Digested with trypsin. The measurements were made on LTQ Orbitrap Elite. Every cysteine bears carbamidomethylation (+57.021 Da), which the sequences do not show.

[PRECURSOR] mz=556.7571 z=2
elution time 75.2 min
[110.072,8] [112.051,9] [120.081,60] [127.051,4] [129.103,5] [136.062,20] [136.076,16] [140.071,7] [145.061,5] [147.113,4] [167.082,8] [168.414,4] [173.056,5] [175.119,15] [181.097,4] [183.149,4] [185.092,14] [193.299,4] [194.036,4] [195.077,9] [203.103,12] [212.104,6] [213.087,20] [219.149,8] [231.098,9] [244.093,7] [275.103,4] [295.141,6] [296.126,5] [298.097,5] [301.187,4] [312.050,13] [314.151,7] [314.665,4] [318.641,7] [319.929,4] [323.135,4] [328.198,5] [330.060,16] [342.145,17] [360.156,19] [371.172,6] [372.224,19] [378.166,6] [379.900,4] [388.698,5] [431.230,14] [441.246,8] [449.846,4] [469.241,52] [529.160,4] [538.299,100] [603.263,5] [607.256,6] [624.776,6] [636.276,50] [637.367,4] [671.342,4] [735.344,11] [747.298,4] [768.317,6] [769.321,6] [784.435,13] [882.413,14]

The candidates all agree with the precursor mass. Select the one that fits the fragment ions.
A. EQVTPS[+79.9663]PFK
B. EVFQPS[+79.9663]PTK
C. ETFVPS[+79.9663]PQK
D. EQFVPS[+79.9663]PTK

Best fit: C
Matched b and y ions by option: 1 for A, 1 for B, 8 for C and 1 for D.

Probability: 99%
Marked peaks:
538.299,y_5-H3PO4
120.081,F immonium
636.276,y_5
213.087,b_2-H2O
360.156,b_3-H2O
372.224,y_3
882.413,y_7
784.435,y_7-H3PO4
203.103,a_2
735.344,y_6
231.098,b_2
441.246,y_4-H3PO4
318.641,y_5^2+
378.166,b_3
129.103,y_1-H2O
637.367,y_6-H3PO4
147.113,y_1